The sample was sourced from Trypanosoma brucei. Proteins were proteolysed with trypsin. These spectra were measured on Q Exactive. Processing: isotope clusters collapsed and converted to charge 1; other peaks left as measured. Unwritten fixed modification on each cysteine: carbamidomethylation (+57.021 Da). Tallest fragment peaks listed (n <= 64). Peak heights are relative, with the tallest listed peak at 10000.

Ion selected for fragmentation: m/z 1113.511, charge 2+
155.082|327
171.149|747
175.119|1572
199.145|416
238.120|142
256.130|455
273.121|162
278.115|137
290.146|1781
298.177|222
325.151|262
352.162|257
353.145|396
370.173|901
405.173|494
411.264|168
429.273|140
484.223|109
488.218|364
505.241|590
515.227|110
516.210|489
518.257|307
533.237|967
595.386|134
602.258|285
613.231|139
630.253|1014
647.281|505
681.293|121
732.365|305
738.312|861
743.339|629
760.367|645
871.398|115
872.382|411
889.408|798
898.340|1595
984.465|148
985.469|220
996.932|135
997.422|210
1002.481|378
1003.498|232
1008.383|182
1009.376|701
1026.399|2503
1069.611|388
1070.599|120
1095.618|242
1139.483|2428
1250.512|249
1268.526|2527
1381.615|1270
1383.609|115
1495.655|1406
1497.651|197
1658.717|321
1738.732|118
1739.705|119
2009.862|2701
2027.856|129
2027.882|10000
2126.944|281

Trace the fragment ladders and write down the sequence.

The precursor ion at m/z 1113.511 carries charge 2+, so its neutral mass is 2225.007 Da.

Beginning at water plus a proton (19.018), read the y ions from the C-terminus:
y1 175.119: +156.101 = R
y2 290.146: +115.027 = D
y3 405.173: +115.027 = D
y4 518.257: +113.084 = L/I
y5 681.293: +163.036 = M(+31.99)
y6 738.312: +57.019 = G
y7 898.340: +160.028 = C(+57.02)
y8 1026.399: +128.059 = Q
y9 1139.483: +113.084 = L/I
y10 1268.526: +129.043 = E
y11 1381.615: +113.089 = L/I
y12 1495.655: +114.040 = N
y13 1658.717: +163.062 = Y
y? 2027.882: +369.165 = an open gap
y? 2126.944: +99.062 = V
Step from the final y ion to the whole peptide (MH+): 99.07 = V

So far the sequence reads VV<gap 369.165>YNLELQCGM[Dioxidation]LDDR, with masses in place of the unread parts. Any L could be I.

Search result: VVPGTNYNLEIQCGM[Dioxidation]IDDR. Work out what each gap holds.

PGTN weighs 369.165, for the gap of 369.165.
Peptide mass: 2225.009 Da (calculated).

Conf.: 0.90
Fragment matches:
  155.082 int PG
  171.149 a2
  175.119 y1
  199.145 b2
  238.120 int PGT-H2O
  256.130 int PGT
  273.121 y2-NH3
  278.115 int NY
  290.146 y2
  370.173 int PGTN
  405.173 y3
  505.241 int NYNL
  518.257 y4
  533.237 int PGTNY
  647.281 int PGTNYN
  681.293 y5
  738.312 y6
  898.340 y7
  1008.383 y8-H2O
  1009.376 y8-NH3
  1026.399 y8
  1139.483 y9
  1250.512 y10-H2O
  1268.526 y10
  1381.615 y11
  1495.655 y12
  1658.717 y13
  2009.862 y17-H2O
  2027.882 y17
  2126.944 y18